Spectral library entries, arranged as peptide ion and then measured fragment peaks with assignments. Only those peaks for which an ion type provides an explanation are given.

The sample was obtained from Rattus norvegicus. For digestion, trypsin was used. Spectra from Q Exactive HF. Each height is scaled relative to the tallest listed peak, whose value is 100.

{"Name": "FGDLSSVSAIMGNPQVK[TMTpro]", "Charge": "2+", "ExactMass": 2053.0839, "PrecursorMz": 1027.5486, "data": {"120.081": [7, "F immonium"], "226.119": [3, "PQ internal"], "305.214": [6, "cleaved tag"], "320.124": [15, "b3"], "405.213": [4, "a4"], "433.209": [3, "b4"], "451.320": [35, "y1"], "502.230": [3, "b5-H2O"], "520.240": [4, "b5"], "550.388": [18, "y2"], "589.265": [4, "b6-H2O"], "607.272": [2, "b6"], "678.448": [4, "y3"], "688.330": [5, "b7-H2O"], "775.500": [100, "y4"], "846.397": [7, "b9-H2O"], "864.409": [3, "b9"], "872.516": [3, "y5-NH3"], "889.542": [11, "y5"], "929.540": [2, "y6-NH3"], "946.564": [14, "y6"], "1060.582": [3, "y7-NH3"], "1077.605": [38, "y7"], "1261.723": [15, "y9"], "1331.739": [3, "y10-NH3"]}}
Posterior probability: 99%

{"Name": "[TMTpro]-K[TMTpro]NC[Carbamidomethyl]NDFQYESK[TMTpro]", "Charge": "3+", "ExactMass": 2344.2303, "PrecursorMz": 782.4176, "data": {"305.215": [20, "cleaved tag"], "451.320": [21, "y1"], "538.352": [41, "y2"], "667.395": [33, "y3"], "737.516": [7, "b1"], "830.458": [46, "y4"], "941.493": [8, "y5-NH3"], "958.516": [15, "y5"], "1105.587": [29, "y6"], "1125.632": [11, "b4"], "1220.613": [6, "y7"], "1240.660": [100, "b5"], "1359.735": [12, "a6"], "1387.729": [50, "b6"], "1487.792": [20, "a7"], "1515.788": [63, "b7"], "1650.854": [7, "a8"], "1678.854": [20, "b8"], "1807.890": [16, "b9"]}}
Posterior probability: 99%

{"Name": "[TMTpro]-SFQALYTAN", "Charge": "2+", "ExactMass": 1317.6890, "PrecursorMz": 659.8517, "data": {"120.081": [15, "F immonium"], "136.076": [34, "Y immonium"], "145.097": [6, "TA-CO internal"], "173.092": [6, "TA internal"], "187.071": [5, "y2-NH3"], "204.098": [7, "y2"], "237.124": [2, "YT-CO internal"], "247.108": [8, "YT-H2O internal"], "265.117": [4, "YT internal"], "305.214": [7, "cleaved tag"], "392.247": [7, "b1"], "539.315": [13, "b2"], "639.379": [3, "a3"], "667.373": [50, "b3"], "710.416": [8, "a4"], "738.411": [100, "b4"], "823.500": [7, "a5"], "851.494": [40, "b5"], "1014.560": [4, "b6"]}}
Posterior probability: 99%

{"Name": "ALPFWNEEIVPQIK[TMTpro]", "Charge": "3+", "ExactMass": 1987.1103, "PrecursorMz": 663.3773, "data": {"120.081": [3, "F immonium"], "157.133": [13, "a2"], "159.092": [5, "W immonium"], "185.128": [4, "b2"], "197.128": [6, "VP internal"], "198.124": [10, "PQ-CO internal"], "217.133": [7, "PF-CO internal"], "226.119": [43, "PQ internal"], "244.093": [3, "NE internal"], "245.128": [10, "PF internal"], "282.182": [2, "b3"], "301.130": [3, "WN internal"], "305.214": [4, "cleaved tag"], "339.202": [5, "PQI internal"], "373.135": [6, "NEE internal"], "430.172": [3, "WNE internal"], "431.208": [10, "PFW internal"], "451.320": [69, "y1"], "486.220": [3, "NEEI internal"], "545.251": [9, "PFWN internal"], "559.214": [4, "WNEE internal"], "564.404": [69, "y2"], "615.329": [2, "b5"], "674.293": [18, "PFWNE internal"], "674.453": [12, "y3-H2O"], "675.435": [14, "y3-NH3"], "692.463": [19, "y3"], "772.489": [16, "y4-NH3"], "789.515": [100, "y4"], "803.336": [39, "PFWNEE internal"], "858.414": [2, "b7"], "888.582": [4, "y5"], "959.462": [2, "a8"], "970.429": [4, "b8-NH3"], "987.455": [10, "b8"], "1100.541": [3, "b9"]}}
Posterior probability: 99%

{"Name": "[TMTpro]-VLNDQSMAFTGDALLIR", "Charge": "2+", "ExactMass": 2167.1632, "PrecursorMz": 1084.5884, "data": {"120.081": [4, "F immonium"], "175.119": [27, "y1"], "288.203": [4, "y2"], "305.214": [19, "cleaved tag"], "376.288": [25, "a1"], "384.261": [3, "y3-NH3"], "401.287": [4, "y3"], "404.283": [60, "b1"], "514.371": [4, "y4"], "517.367": [22, "b2"], "585.408": [100, "y5"], "631.410": [12, "b3"], "700.435": [4, "y6"], "746.437": [37, "b4"], "757.457": [9, "y7"], "846.501": [3, "a5"], "858.504": [11, "y8"], "874.495": [14, "b5"], "943.517": [7, "b6-H2O"], "961.528": [13, "b6"], "1005.573": [15, "y9"], "1075.585": [10, "prec-H2O²⁺"], "1076.076": [24, "prec-NH3²⁺"], "1076.612": [19, "y10"], "1092.568": [15, "b7"], "1163.605": [26, "b8"], "1207.650": [15, "y11"], "1294.683": [25, "y12"], "1310.674": [9, "b9"], "1405.716": [16, "y13-NH3"], "1411.722": [5, "b10"], "1422.742": [67, "y13"], "1537.768": [19, "y14"], "1583.770": [12, "b12"], "1634.786": [5, "y15-NH3"], "1651.811": [30, "y15"], "1654.803": [3, "b13"], "1764.895": [48, "y16"], "1863.961": [7, "b15-NH3"]}}
Posterior probability: 99%

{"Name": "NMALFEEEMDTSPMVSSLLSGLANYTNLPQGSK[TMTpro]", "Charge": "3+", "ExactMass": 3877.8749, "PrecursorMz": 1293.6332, "data": {"120.081": [1, "F immonium"], "218.096": [1, "a2"], "226.119": [2, "PQ internal"], "229.101": [2, "PM internal"], "246.091": [9, "b2"], "305.215": [2, "cleaved tag"], "317.128": [13, "b3"], "328.169": [2, "PMV internal"], "406.160": [2, "FEE internal"], "415.201": [2, "SPMV internal"], "430.212": [6, "b4"], "451.320": [8, "y1"], "538.352": [5, "y2"], "560.257": [1, "b5-NH3"], "577.282": [3, "b5"], "595.374": [16, "y3"], "689.294": [2, "b6-NH3"], "706.324": [3, "b6"], "706.404": [2, "y4-NH3"], "723.433": [4, "y4"], "802.469": [4, "y5-H2O"], "818.342": [1, "b7-NH3"], "820.485": [100, "y5"], "835.365": [3, "b7"], "933.570": [11, "y6"], "947.382": [2, "b8-NH3"], "964.407": [5, "b8"], "1047.617": [7, "y7"], "1095.448": [2, "b9"], "1131.637": [1, "y8-NH3"], "1148.660": [10, "y8"], "1210.477": [3, "b10"], "1311.525": [2, "b11"], "1311.723": [4, "y9"], "1380.546": [5, "b12-H2O"], "1398.557": [2, "b12"], "1408.744": [1, "y10-NH3"], "1425.767": [5, "y10"], "1479.779": [2, "y11-NH3"], "1496.802": [4, "y11"], "1626.648": [1, "b14"], "1666.916": [1, "y13"], "1725.719": [2, "b15"], "1753.940": [1, "y14"]}}
Posterior probability: 99%